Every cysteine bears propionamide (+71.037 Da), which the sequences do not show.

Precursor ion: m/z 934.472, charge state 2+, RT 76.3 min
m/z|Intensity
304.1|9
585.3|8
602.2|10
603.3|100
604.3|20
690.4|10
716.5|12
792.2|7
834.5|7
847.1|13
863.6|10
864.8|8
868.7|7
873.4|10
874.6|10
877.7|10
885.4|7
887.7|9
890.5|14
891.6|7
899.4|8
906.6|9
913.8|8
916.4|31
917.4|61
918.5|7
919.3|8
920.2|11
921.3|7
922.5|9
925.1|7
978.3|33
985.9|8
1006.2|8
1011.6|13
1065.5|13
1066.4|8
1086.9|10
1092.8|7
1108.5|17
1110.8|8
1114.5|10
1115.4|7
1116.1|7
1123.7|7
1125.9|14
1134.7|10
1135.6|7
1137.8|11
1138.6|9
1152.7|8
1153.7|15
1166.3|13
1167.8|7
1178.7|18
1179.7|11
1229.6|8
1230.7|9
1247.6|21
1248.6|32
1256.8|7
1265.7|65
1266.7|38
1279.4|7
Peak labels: 304.1 [y2], 603.3 [y5], 716.5 [y6], 863.6 [y7], 978.3 [y8], 1065.5 [y9], 1178.7 [y10], 690.4 [b6], 890.5 [b8], 1152.7 [b10], 1265.7 [b11], 585.3 [y5-18], 1134.7 [b10-18], 1248.6 [b11-17], 604.3 [y5 13C], 891.6 [b8 13C], 1066.4 [y9 13C], 1179.7 [y10 13C], 1266.7 [b11 13C]
Possible sequences:
  TTFLNILSDFIPSN[+0.9840]ER: 85%
Mods: deamidation on N14 | Formula: C84H130N20O28 | Theoretical neutral mass: 1866.9363 Da | Matched intensity: 46% | Bonds covered: 7 of 15 | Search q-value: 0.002 | Order not shown by the fragments: T1-I6, P12-N14, E15-R16

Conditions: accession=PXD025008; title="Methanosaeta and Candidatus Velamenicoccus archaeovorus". Recorded for this sample: run type: fraction series; organism: Methanosaeta and Candidatus Velamenicoccus archaeovorus (enrichment culture); material: cells; medium: methanogenic medium with limonene as carbon source; extract: 10 000 S pellet (10kS cells); fraction: gel slice 04. The enzyme used for digestion was trypsin. Data were collected with CID fragmentation on LTQ Orbitrap Velos. Low-resolution MS/MS; allow 0.5 m/z on fragment masses.